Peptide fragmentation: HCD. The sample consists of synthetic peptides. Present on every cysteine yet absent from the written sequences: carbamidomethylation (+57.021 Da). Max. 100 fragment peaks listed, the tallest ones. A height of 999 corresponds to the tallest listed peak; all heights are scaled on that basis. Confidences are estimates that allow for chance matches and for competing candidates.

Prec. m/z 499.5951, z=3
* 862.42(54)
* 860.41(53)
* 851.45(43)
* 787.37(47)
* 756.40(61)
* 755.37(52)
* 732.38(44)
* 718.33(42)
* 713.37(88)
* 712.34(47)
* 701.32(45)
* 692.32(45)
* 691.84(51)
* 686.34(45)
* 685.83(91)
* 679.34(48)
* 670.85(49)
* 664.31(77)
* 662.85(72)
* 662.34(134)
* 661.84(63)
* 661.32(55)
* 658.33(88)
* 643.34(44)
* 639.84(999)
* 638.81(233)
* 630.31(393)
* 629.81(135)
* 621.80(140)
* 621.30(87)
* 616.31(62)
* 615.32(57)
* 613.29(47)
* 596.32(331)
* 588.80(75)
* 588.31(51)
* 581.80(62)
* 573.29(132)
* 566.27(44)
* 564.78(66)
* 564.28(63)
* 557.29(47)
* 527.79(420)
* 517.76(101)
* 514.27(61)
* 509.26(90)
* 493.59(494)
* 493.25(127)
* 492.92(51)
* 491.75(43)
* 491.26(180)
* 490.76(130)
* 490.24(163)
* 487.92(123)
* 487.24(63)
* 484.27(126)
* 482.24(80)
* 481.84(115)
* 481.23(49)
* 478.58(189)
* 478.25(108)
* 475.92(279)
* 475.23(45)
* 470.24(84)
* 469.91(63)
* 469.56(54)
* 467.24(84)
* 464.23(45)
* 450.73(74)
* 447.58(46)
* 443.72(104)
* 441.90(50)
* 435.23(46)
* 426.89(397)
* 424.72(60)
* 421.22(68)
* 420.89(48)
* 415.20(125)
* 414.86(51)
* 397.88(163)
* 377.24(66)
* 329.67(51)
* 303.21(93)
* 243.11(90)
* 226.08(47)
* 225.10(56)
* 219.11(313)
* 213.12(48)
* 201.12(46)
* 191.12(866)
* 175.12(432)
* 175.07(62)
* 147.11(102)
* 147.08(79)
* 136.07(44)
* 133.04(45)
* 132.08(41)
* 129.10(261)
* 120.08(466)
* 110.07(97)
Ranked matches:
- AFSHSGSLRIHER (99%)
Mods: none
Theoretical neutral mass: 1495.7644 Da
Precursor mass error: -0.6 ppm
Assignments: 110.07 (imm. H); 120.08 (imm. F); 175.12 (y1+); 191.12 (a2+); 219.11 (b2+); 397.88 (y10+++); 426.89 (y11+++); 475.92 (y12+++); 484.27 (y8++); 493.59 (parent-H2O+++); 527.79 (y9++); 588.31 (b11-H2O++); 588.80 (b11-NH3++); 596.32 (y10++); 639.84 (y11++); 661.84 (b12++); 713.37 (y12++); 787.37 (b8+)